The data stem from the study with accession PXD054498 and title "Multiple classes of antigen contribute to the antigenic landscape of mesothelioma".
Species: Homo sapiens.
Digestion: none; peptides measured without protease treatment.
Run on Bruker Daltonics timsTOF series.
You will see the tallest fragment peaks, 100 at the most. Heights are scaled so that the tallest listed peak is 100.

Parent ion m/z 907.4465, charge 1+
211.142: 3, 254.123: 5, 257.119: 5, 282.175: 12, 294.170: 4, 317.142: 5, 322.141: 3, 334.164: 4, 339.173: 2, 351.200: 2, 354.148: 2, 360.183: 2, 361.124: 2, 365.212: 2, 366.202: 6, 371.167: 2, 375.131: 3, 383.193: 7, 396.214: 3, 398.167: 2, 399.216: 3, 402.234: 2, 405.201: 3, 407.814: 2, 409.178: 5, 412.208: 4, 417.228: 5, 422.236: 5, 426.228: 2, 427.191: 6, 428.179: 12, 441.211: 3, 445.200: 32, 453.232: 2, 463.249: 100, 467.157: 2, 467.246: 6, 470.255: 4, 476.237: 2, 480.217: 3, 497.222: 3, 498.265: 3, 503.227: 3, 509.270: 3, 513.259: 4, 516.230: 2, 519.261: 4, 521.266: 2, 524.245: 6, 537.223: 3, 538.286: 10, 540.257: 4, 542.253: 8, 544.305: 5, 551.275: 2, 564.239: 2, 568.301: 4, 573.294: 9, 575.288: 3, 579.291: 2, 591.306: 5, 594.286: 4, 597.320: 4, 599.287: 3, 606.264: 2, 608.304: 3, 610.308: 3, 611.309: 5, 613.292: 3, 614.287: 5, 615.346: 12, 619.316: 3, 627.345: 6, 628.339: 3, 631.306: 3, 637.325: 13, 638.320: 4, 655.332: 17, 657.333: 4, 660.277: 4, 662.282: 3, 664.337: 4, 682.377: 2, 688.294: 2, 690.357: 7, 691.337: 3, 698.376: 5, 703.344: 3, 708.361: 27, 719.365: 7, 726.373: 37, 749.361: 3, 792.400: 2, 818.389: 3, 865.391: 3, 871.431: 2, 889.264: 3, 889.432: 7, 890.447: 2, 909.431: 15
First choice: TSAGQPLAY
ID confidence: 0.99
Modified residues: none
Elemental formula: C40H62N10O14
Monoisotopic mass: 906.4447 Da
Bonds covered: 6 of 8
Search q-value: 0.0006
Organism: Homo sapiens
Residues the ladder does not order: T1-S2, A3-G4
Annotated peaks: 463.249 y4 | 726.373 b8 | 445.200 b5 | 708.361 b8-H2O | 655.332 b7 | 637.325 b7-H2O | 428.179 b5-NH3 | 282.175 int. PLA | 542.253 b6 | 719.365 y7 | 889.432 parent-H2O | 627.345 a7 | 427.191 b5-H2O | 524.245 b6-H2O | 366.202 y3 | 698.376 a8 | 257.119 int. AGQ | 591.306 y5 | 317.142 b4 | 638.320 b7-NH3 | 396.214 int. GQPL | 631.306 y6-NH3 | 211.142 int. PL | 628.339 a7 isotope | 890.447 parent-H2O isotope